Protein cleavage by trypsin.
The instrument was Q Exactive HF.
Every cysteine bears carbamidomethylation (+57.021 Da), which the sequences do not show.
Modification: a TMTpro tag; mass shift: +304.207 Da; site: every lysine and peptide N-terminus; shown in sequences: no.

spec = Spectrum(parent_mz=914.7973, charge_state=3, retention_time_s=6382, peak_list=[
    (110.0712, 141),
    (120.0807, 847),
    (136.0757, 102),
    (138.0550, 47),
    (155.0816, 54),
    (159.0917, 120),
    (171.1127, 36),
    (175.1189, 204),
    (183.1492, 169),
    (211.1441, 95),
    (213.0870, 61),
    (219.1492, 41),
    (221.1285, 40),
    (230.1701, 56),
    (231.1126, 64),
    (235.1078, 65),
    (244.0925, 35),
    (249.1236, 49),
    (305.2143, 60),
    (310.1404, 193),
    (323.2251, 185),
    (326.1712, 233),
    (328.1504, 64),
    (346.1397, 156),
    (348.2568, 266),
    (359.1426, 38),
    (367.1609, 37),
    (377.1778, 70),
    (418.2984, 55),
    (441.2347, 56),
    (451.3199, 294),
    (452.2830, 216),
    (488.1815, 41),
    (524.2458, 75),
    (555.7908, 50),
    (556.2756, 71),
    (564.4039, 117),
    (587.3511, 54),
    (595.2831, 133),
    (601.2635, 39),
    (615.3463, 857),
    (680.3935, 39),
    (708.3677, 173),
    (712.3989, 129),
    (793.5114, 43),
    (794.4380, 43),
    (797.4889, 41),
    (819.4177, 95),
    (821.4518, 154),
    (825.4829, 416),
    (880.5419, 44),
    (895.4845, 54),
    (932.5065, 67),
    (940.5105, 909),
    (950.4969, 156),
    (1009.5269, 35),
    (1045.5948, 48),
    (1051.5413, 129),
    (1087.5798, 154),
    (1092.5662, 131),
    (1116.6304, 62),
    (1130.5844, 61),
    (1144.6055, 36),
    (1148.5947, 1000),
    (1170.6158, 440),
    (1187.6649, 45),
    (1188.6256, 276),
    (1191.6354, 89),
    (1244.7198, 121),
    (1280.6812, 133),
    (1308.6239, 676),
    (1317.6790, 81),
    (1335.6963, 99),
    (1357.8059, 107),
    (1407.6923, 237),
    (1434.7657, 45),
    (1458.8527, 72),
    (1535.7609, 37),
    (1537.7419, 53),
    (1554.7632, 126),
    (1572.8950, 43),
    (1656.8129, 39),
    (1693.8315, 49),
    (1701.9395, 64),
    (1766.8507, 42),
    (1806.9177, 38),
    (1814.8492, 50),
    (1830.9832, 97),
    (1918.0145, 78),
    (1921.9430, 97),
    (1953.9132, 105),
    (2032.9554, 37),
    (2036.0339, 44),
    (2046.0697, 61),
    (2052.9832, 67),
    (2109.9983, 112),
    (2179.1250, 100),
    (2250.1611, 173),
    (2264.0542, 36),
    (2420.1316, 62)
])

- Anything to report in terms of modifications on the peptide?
  No, there is none to report.

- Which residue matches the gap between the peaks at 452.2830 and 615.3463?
  The two peaks differ by 163.0633; this matches tyrosine (Y), residue mass 163.0633.

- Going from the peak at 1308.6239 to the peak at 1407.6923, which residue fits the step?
  The spacing comes out at 99.0684. That corresponds to valine (V), residue mass 99.0684.

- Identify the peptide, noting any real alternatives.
  FYPLDFTFVCPTEIIAFSDR [high, 99%]

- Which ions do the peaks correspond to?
  1148.5947 (y10), 940.5105 (b5), 615.3463 (b2), 120.0807 (immonium F), 1308.6239 (y11), 1170.6158 (b7-18), 825.4829 (b4), 1188.6256 (b7), 1407.6923 (y12), 326.1712 (internal-PLD), 452.2830 (b1), 175.1189 (y1), 310.1404 (internal-PTE-18), 708.3677 (y6), 183.1492 (internal-PL-28), 950.4969 (y8), 821.4518 (y7), 1087.5798 (b6), 595.2831 (y5), 712.3989 (b3), 1051.5413 (y9), 1554.7632 (y13), 136.0757 (immonium Y), 1335.6963 (b8), 1921.9430 (b13), 211.1441 (internal-PL), 1317.6790 (b8-18), 524.2458 (y4), 377.1778 (y3), 235.1078 (internal-FS), 231.1126 (internal-FT-18), 328.1504 (internal-PTE), 1130.5844 (y10-18), 305.2143 (intact tag), 441.2347 (internal-PTEI), 587.3511 (a2), 1537.7419 (y13-17), 249.1236 (internal-FT), 1434.7657 (b9), 488.1815 (internal-CPTE), 797.4889 (a4), 221.1285 (internal-FT-28)

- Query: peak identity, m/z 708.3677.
  That peak, m/z 708.3677, is y6: the last 6 residues (IAFSDR), charge 1+.

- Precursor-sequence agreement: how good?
  The computed m/z is 914.7985; the error is therefore -1.3 ppm.

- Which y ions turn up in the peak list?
  y1, y3, y4, y5, y6, y7, y8, y9, y10, y11, y12 and y13.

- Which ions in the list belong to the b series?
  b1, b2, b3, b4, b5, b6, b7, b8, b9 and b13.